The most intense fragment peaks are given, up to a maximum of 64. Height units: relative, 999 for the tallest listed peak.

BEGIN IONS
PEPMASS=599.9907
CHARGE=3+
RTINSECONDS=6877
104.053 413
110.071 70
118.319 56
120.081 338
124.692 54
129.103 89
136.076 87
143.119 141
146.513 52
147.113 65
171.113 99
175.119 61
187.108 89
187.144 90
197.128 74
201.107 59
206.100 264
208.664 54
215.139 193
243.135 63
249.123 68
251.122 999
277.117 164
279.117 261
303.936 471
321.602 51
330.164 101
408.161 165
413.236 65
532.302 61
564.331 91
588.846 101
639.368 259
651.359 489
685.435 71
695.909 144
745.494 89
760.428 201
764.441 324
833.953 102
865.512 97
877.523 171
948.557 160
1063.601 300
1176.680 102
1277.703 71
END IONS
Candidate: MFELTLDALISFNKR, probability 99%
Mods: none
Formula: C82H132N20O23S
Precursor error: +0.4 ppm
Matched intensity: 73%
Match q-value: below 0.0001
Protein match: Bifunctional UDP-N-acetylglucosamine 2-epimerase/N-acetylmannosamine kinase (Gne, Q91WG8)
Location: 232-246
Protein's organism: Mus musculus
Ions assigned: y_1 at 175.119; y_4 at 564.331; y_5 at 651.359; y_6 at 764.441; y_7 at 877.523; y_8 at 948.557; y_9 at 1063.601; y_9^2 at 532.302; y_10 at 1176.680; y_10^2 at 588.846; y_11 at 1277.703; y_11^2 at 639.368; y_12^2 at 695.909; y_13^2 at 760.428; y_14^2 at 833.953; b_2 at 279.117; b_3 at 408.161; a_2 at 251.122; int. LT-28 at 187.144; int. LT-18 at 197.128; int. LT at 215.139; int. EL at 243.135; int. FE-28 at 249.123; int. FE at 277.117; int. TLD at 330.164; immonium M at 104.053; immonium F at 120.081

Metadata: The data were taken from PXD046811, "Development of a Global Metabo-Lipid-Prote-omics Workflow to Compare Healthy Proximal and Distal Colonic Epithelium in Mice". The origin of the sample is Mus musculus. MTBE/MeOH/NH4Cl extraction; protein pellet lysed in urea, reduced, alkylated, trypsin digested, C18 desalted; nanoLC Q Exactive HF-X, DDA, positive mode. Sample details: genotype: wild type; health: healthy. Proteins were proteolysed with trypsin. Instrument = Q Exactive HF-X; fragmentation = HCD.